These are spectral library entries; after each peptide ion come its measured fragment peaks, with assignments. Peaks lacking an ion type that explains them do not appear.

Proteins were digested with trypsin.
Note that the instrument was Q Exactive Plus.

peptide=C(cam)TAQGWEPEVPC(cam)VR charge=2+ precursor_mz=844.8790
- peak_mz = 158.093 abundance = 16 id = y1-NH3
- peak_mz = 159.091 abundance = 30 id = imm. W
- peak_mz = 175.119 abundance = 57 id = y1
- peak_mz = 186.087 abundance = 17 id = internal QG
- peak_mz = 200.102 abundance = 90 id = internal AQ
- peak_mz = 227.101 abundance = 28 id = internal EP
- peak_mz = 244.108 abundance = 46 id = internal GW
- peak_mz = 258.090 abundance = 19 id = internal PC(cam)
- peak_mz = 316.127 abundance = 31 id = internal WE
- peak_mz = 333.122 abundance = 70 id = b3
- peak_mz = 355.140 abundance = 23 id = internal GWE-H2O
- peak_mz = 373.151 abundance = 25 id = internal GWE
- peak_mz = 444.155 abundance = 236 id = b4-NH3
- peak_mz = 501.174 abundance = 591 id = b5-NH3
- peak_mz = 514.242 abundance = 26 id = y4-NH3
- peak_mz = 531.270 abundance = 668 id = y4
- peak_mz = 630.339 abundance = 143 id = y5
- peak_mz = 687.257 abundance = 101 id = b6-NH3
- peak_mz = 816.295 abundance = 84 id = b7-NH3
- peak_mz = 856.433 abundance = 1000 id = y7
- peak_mz = 967.469 abundance = 28 id = y8-H2O
- peak_mz = 985.476 abundance = 321 id = y8
- peak_mz = 1171.552 abundance = 66 id = y9
- peak_mz = 1228.574 abundance = 126 id = y10
Estimated probability: 0.99

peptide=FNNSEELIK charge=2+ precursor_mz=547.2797
- peak_mz = 84.045 abundance = 99 id = imm. E-H2O
- peak_mz = 84.081 abundance = 252 id = imm. K-NH3
- peak_mz = 86.097 abundance = 320 id = imm. L/I
- peak_mz = 87.055 abundance = 32 id = imm. N
- peak_mz = 102.055 abundance = 59 id = imm. E
- peak_mz = 120.081 abundance = 1000 id = imm. F
- peak_mz = 129.102 abundance = 235 id = y1-H2O
- peak_mz = 130.086 abundance = 131 id = y1-NH3
- peak_mz = 147.112 abundance = 207 id = y1
- peak_mz = 234.123 abundance = 21 id = a2
- peak_mz = 245.091 abundance = 74 id = b2-NH3
- peak_mz = 259.093 abundance = 29 id = internal EE
- peak_mz = 260.195 abundance = 57 id = y2
- peak_mz = 262.119 abundance = 123 id = b2
- peak_mz = 373.281 abundance = 67 id = y3
- peak_mz = 459.204 abundance = 22 id = internal SEEL
- peak_mz = 460.163 abundance = 23 id = internal NSEE
- peak_mz = 502.317 abundance = 59 id = y4
- peak_mz = 631.364 abundance = 22 id = y5
- peak_mz = 718.392 abundance = 71 id = y6
- peak_mz = 815.403 abundance = 31 id = y7-NH3
- peak_mz = 832.441 abundance = 161 id = y7
- peak_mz = 929.446 abundance = 32 id = b8-H2O
- peak_mz = 946.478 abundance = 64 id = y8
Estimated probability: 0.99